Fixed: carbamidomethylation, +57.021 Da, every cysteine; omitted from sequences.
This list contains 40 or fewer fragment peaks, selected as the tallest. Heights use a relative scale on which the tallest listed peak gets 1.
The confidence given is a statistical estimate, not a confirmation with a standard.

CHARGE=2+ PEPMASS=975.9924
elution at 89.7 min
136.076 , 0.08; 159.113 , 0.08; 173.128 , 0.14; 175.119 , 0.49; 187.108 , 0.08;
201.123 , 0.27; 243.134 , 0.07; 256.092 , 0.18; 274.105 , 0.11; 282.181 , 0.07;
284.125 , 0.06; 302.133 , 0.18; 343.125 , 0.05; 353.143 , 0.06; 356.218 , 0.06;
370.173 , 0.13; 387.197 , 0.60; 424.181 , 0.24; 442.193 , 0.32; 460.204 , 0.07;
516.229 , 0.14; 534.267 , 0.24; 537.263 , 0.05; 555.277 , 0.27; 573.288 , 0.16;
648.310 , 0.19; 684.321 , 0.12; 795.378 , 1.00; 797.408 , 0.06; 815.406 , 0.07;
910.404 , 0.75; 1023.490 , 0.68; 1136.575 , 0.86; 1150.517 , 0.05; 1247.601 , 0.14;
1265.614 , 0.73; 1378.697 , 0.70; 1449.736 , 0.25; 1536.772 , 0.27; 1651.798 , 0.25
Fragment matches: y1 +R at 175.119; y3 +PD at 387.197; y4 +F at 534.267; y5 +N at 648.310; y6 +F at 795.378; y7 +D at 910.404; y8 +L at 1023.490; y9 +L at 1136.575; y10 +E at 1265.614; y11 +L at 1378.697; y12 +A at 1449.736; y13 +S at 1536.772; y14 +D at 1651.798; b2 +IS at 201.123; b6 at 573.288; y3-NH3 at 370.173; y10-H2O at 1247.601; b3-H2O at 282.181; b6-H2O at 555.277; b8-H2O at 797.408; a2 at 173.128; internal-SV-CO at 159.113; internal-SV at 187.108; internal-LE at 243.134; internal-DSA-H2O at 256.092; internal-DSA at 274.105; internal-SVD-H2O at 284.125; internal-SVD at 302.133; internal-LEL at 356.218
Peptide call: ISVDSALELLDFNFPDR
Confidence: 0.99
Chemical formula: C88H135N21O29 | Bonds covered: 14 of 16 | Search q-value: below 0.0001 | Protein's organism: Dreissena polymorpha | Stretches of unproven order: I1-S2, P15-D16

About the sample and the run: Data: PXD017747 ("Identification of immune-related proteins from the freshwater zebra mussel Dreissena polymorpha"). In terms of species, the sample is from Dreissena polymorpha. The digest was prepared with trypsin. Data acquired on Q Exactive HF.